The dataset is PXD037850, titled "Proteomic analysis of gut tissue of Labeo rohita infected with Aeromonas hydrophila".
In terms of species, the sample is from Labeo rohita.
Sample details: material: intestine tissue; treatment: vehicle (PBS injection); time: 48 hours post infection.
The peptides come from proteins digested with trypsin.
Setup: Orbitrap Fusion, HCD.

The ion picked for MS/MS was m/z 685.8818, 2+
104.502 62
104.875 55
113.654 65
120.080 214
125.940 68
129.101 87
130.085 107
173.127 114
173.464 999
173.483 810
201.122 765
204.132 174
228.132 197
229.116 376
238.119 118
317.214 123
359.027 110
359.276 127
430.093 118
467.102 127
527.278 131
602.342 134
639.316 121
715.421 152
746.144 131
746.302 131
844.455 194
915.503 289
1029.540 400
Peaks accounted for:
  204.132 y2
  317.214 y3
  602.342 y6
  715.421 y7
  844.455 y8
  915.503 y9
  1029.540 y10
  229.116 b2
  527.278 b5
  129.101 y1-H2O
  130.085 y1-NH3
  201.122 a2
  228.132 internal LN
Peptide call: DLLNAELGDILGK - very strong
PTMs: none
Chemical formula: C60H103N15O21
Precursor mass error: +2.7 ppm
Taxon: Labeo rohita
Residues whose order the peaks leave open: D1-L2, G8-I10, G12-K13